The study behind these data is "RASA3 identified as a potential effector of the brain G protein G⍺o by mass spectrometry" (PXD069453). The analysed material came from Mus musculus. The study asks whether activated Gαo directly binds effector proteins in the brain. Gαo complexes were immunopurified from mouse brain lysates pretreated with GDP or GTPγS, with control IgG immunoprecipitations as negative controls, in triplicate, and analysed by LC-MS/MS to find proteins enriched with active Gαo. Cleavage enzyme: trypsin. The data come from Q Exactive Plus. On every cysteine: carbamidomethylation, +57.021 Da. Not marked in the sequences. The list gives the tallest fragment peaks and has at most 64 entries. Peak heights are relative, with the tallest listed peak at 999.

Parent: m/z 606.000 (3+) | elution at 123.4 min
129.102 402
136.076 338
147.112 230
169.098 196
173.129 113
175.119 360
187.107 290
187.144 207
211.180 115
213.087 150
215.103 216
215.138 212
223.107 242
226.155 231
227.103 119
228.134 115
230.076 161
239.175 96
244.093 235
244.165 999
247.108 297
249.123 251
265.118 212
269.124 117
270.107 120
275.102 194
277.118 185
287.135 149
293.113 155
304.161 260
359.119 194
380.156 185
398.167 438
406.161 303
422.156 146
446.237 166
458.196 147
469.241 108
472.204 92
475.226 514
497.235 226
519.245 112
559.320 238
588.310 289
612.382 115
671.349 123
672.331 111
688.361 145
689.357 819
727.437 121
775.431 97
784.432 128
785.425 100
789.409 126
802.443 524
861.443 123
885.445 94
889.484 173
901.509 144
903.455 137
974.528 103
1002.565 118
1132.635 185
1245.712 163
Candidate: VDNEILNYKDLAALPK
Certainty: strong
Modifications: none; Chemical formula: C82H134N20O26; Calculated mass: 1814.9778 Da; Bond coverage: 6 of 15; From protein: Actin-binding LIM protein 3 (Ablim3, Q69ZX8); Order not shown by the fragments: V1-D2, N3-I5, N7-K9, D10-L14
Annotation: {"y2": 244.165, "y1-H2O": 129.102, "immonium Y": 136.076, "a2": 187.107, "y2-H2O": 226.155, "y1": 147.112, "b2": 215.103, "y10": 1132.635, "y11": 1245.712, "y7": 727.437}